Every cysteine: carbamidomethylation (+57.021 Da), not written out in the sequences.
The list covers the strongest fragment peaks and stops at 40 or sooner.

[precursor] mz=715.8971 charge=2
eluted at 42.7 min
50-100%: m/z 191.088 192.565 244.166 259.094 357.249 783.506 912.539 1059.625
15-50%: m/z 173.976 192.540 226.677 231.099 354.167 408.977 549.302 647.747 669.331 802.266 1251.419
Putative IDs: {"EELFELAIELPK": "99%"}
Modified residues: none
Formula: C67H107N13O21
Monoisotopic mass: 1429.7704 Da
Mass error: +6.4 ppm
Intensity explained: 53%
What each peak is: 231.099 a2; 244.166 y2; 259.094 b2; 354.167 b3-H2O; 357.249 y3; 783.506 y7; 912.539 y8; 1059.625 y9

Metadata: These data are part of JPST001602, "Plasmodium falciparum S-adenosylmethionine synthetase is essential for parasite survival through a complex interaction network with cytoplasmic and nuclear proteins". Recorded for this sample: organism: Plasmodium falciparum; strain: NF54; extract: streptavidin pull-down of biotinylated proteins; method: nanoLC-MS/MS Orbitrap Exploris 480 DDA positive mode. The digesting enzyme was trypsin. Fragmentation: HCD.